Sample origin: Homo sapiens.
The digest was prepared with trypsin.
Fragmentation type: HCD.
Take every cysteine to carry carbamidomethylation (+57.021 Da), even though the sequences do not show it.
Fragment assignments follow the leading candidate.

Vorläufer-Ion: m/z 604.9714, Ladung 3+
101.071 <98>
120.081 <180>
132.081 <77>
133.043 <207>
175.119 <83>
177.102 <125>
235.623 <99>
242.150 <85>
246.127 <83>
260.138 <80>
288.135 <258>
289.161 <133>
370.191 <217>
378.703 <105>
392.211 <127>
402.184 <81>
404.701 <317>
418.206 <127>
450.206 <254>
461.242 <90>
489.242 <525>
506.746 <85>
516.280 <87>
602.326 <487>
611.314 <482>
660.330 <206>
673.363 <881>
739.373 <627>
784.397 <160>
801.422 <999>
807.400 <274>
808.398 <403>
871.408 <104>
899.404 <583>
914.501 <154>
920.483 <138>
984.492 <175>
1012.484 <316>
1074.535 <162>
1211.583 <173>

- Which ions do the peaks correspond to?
  175.119 = y(1) +R; 289.161 = y(2) +N; 418.206 = y(3) +E; 489.242 = y(4) +A; 602.326 = y(5) +I; 673.363 = y(6) +A; 801.422 = y(7) +Q; 914.501 = y(8) +I; 1074.535 = y(9) +C; 611.314 = b(5); 739.373 = b(6) +Q; 370.191 = b(6) 2+; 899.404 = b(7) +C; 450.206 = b(7) 2+; 1012.484 = b(8) +I; 506.746 = b(8) 2+; 1211.583 = b(10) +QA; 784.397 = y(7)-NH3; 392.211 = y(7)-H2O 2+; 871.408 = a(7); 984.492 = a(8); 242.150 = int. IQ; 402.184 = int. IQC; 101.071 = immonium Q; 133.043 = immonium C(cam)

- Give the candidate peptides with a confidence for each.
  [Acetyl]-RDSPIQCIQAIAENR - 0.99

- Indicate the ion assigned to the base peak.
  m/z 801.422 is due to y(7), that is, the last 7 residues (QAIAENR), charge 1+.